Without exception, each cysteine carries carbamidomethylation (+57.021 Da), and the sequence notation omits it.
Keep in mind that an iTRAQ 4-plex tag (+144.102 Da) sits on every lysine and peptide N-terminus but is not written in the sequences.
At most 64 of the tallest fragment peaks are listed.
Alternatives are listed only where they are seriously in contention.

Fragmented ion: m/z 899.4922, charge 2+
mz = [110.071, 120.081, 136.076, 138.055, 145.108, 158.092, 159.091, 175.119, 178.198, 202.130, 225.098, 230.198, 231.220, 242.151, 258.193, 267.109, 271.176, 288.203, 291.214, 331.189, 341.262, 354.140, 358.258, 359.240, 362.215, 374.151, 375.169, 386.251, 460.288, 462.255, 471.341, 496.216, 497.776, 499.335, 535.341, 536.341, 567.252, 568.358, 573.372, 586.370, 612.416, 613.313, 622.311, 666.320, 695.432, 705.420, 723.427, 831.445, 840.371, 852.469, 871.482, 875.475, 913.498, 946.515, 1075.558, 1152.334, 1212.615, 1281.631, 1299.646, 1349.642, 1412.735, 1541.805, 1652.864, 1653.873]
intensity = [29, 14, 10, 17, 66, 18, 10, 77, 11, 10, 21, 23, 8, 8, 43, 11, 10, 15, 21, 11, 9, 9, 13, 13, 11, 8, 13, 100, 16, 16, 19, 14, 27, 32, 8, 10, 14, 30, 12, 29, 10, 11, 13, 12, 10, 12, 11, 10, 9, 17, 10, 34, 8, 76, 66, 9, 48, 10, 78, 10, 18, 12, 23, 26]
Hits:
  LQISHEAAACITALR (0.99)
Calculated mass: 1796.9689 Da | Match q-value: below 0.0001 | Protein's organism: Mus musculus | Observed mass: 1796.970 Da
Fragment annotation:
- y1, 175.119
- y2, 288.203
- y3, 359.240
- y4, 460.288
- y5, 573.372
- y8, 875.475
- y9, 946.515
- y10, 1075.558
- y11, 1212.615
- y12, 1299.646
- y13, 1412.735
- b1, 258.193
- b2, 386.251
- b3, 499.335
- b4, 586.370
- b5, 723.427
- b6, 852.469
- b7^2, 462.255
- b8^2, 497.776
- b10^2, 613.313
- y1-NH3, 158.092
- y2-NH3, 271.176
- y12-H2O, 1281.631
- b4-H2O, 568.358
- b5-H2O, 705.420
- a1, 230.198
- a2, 358.258
- a3, 471.341
- a5, 695.432
- int SH, 225.098
- int QI, 242.151
- int HE, 267.109
- int SHE, 354.140
- int AAAC, 374.151
- int CIT, 375.169
- imm(H), 110.071
- tag ion, 145.108

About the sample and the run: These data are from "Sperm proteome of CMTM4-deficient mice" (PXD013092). The sample was obtained from Mus musculus. Sample details: material: sperm; itraq mix: Cmtm4 knockout and wild type. Proteolysis: trypsin. Instrument | Q Exactive.